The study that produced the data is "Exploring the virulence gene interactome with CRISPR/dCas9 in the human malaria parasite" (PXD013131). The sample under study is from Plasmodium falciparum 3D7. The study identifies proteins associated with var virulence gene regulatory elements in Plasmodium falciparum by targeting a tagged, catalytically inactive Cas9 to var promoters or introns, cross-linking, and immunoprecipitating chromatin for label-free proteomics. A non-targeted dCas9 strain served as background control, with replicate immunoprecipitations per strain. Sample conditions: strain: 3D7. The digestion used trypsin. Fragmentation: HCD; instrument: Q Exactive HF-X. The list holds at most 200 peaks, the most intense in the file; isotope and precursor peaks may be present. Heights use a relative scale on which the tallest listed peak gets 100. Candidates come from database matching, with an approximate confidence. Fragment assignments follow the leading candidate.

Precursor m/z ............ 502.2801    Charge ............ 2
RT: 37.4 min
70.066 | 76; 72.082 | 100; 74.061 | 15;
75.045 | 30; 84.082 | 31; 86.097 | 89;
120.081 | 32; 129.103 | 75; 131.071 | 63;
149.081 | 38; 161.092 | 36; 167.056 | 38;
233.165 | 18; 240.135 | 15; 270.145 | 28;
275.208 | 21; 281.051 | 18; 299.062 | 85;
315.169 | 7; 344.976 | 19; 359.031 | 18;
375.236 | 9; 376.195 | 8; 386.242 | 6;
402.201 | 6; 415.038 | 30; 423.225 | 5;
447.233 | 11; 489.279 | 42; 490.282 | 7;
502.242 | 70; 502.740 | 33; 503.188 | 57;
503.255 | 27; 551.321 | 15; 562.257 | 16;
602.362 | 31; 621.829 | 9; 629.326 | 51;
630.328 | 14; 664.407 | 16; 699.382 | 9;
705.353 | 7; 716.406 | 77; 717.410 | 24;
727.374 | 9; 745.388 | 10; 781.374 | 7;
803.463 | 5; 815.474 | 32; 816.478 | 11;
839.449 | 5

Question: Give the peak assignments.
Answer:
* 72.08 = imm(V)
* 74.06 = imm(T)
* 86.10 = imm(L/I)
* 161.09 = a2
* 270.15 = b3-H2O
* 315.17 = int. TVN
* 375.24 = y3
* 402.20 = b4
* 489.28 = y4
* 490.28 = y4 iso1
* 602.36 = y5
* 629.33 = b6
* 630.33 = b6 iso1
* 699.38 = y6-NH3
* 716.41 = y6
* 717.41 = y6 iso1
* 815.47 = y7
* 816.48 = y7 iso1

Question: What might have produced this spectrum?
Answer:
1. STVNINSLR (very high)

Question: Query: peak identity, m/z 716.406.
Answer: Identity of m/z 716.406: y6 - the last 6 residues (NINSLR), charge 1+.

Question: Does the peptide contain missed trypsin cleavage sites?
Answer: There are none.

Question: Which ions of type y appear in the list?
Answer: y3, y4, y5, y6 and y7.